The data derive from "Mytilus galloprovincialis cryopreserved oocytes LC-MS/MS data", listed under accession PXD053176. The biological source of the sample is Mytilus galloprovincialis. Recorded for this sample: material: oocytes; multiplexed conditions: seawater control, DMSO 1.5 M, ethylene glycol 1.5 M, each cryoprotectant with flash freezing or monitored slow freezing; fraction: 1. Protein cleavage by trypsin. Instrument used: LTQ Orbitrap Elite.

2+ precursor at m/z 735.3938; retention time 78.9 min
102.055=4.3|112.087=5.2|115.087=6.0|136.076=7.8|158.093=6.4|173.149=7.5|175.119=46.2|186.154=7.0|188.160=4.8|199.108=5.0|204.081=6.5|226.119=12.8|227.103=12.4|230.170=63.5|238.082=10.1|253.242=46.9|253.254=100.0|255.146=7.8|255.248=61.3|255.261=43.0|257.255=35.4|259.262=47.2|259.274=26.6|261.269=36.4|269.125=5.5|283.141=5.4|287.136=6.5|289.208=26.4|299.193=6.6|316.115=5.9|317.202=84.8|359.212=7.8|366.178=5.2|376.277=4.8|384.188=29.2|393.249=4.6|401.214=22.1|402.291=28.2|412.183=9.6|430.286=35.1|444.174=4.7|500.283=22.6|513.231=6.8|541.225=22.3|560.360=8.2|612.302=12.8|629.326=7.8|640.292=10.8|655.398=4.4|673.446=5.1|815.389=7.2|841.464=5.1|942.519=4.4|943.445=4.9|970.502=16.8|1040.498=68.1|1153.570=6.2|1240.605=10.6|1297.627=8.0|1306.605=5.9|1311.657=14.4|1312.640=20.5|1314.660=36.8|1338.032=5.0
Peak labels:
* 175.119 = y1
* 401.214 = y3
* 500.283 = y4
* 629.326 = y5
* 815.389 = y7
* 943.445 = y8
* 1040.498 = y9
* 317.202 = b1
* 430.286 = b2
* 655.398 = b4
* 841.464 = b6
* 970.502 = b7
* 158.093 = y1-NH3
* 287.136 = y2-NH3
* 384.188 = y3-NH3
* 612.302 = y5-NH3
* 289.208 = a1
* 402.291 = a2
* 283.141 = int. PQG
* 316.115 = int. GEE
* 412.183 = int. PQGE
* 444.174 = int. QGEE
* 541.225 = int. PQGEE
* 640.292 = int. PQGEEV
* 102.055 = immonium E
* 112.087 = immonium R-NH3
* 230.170 = whole tag
ID: [TMT6plex]-SIPQGEEVPER
Posterior probability: 0.99
Also possible: n/a
Modifications: a TMT 6/10/11-plex tag on the N-terminus
Elemental formula: C60[13C]4H105N16[15N]O22
Calculated mass: 1468.7725 Da
Precursor mass error: +0.4 ppm
Explained intensity: 47%
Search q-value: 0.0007
Source protein: Translation initiation factor eIF2B subunit epsilon (MGAL_10B002033, A0A8B6HJ21)
Measured neutral mass: 1468.773 Da
Order not fixed by the main ion series: G5-E6, P9-E10